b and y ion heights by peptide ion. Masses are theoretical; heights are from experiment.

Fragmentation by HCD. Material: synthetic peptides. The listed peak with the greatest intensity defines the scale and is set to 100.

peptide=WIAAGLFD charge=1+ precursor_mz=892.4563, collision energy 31
281.113 <97> = y2
300.171 <100> = b2
371.208 <98> = b3
394.197 <9> = y3
442.245 <16> = b4
451.219 <6> = y4
499.266 <87> = b5
522.256 <13> = y5
593.293 <13> = y6
612.350 <43> = b6
759.419 <10> = b7

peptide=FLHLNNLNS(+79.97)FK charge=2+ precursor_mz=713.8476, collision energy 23
147.113 <5> = y1
261.160 <3> = b2
294.181 <8> = y2
398.219 <24> = b3
461.180 <2> = y3
511.303 <10> = b4
575.223 <2> = y4
583.771 <100> = y9^2
625.346 <4> = b5
640.313 <5> = y10^2
688.307 <3> = y5
739.389 <2> = b6
802.349 <4> = y6
852.473 <5> = b7
916.392 <17> = y7
966.516 <4> = b8
1029.476 <22> = y8
1133.514 <2> = b9
1166.535 <5> = y9

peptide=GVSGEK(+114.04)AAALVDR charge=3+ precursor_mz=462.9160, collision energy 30
157.097 <51> = b2
175.119 <46> = y1
244.129 <7> = b3
251.653 <7> = y4^2
290.146 <32> = y2
372.188 <20> = b7^2
389.214 <100> = y3
443.225 <5> = b9^2
479.277 <22> = y8^2
502.298 <82> = y4
543.799 <7> = y9^2
573.336 <96> = y5
644.373 <92> = y6
672.331 <6> = b6
715.410 <84> = y7
743.368 <12> = b7
814.405 <10> = b8
885.442 <13> = b9
957.548 <13> = y8

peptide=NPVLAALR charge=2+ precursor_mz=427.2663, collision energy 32
175.119 <36> = y1
212.103 <12> = b2
272.184 <1> = y5^2
288.203 <6> = y2
311.171 <16> = b3
359.240 <38> = y3
370.245 <8> = y7^2
424.255 <1> = b4
430.277 <83> = y4
543.361 <100> = y5
642.430 <34> = y6
739.482 <4> = y7

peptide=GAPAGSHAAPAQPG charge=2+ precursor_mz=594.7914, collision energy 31
173.092 <100> = y2
226.119 <1> = b3
297.156 <9> = b4
409.201 <2> = b10^2
444.720 <8> = b11^2
469.241 <3> = y5
508.749 <2> = b12^2
578.268 <3> = b7
649.305 <8> = b8
720.342 <29> = b9
817.395 <1> = b10
888.432 <16> = b11
1016.491 <38> = b12

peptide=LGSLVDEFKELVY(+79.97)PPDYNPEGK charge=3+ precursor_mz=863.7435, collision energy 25
147.113 <3> = y1
258.145 <10> = b3
371.229 <5> = b4
430.230 <7> = y4
470.297 <7> = b5
508.738 <100> = y9^2
559.790 <5> = b10^2
616.332 <10> = b11^2
630.253 <28> = y10^2
665.866 <7> = b12^2
679.787 <8> = y11^2
787.381 <33> = b13^2
835.907 <5> = b14^2
861.435 <10> = b8
864.898 <5> = y14^2
919.416 <26> = y8
938.432 <5> = y15^2
1002.953 <7> = y16^2
1016.468 <93> = y9
1060.467 <33> = y17^2
1110.001 <28> = y18^2
1118.573 <8> = b10
1166.543 <7> = y19^2
1231.657 <11> = b11
1238.570 <8> = y21^2
1259.498 <23> = y10
1330.725 <11> = b12
1573.755 <17> = b13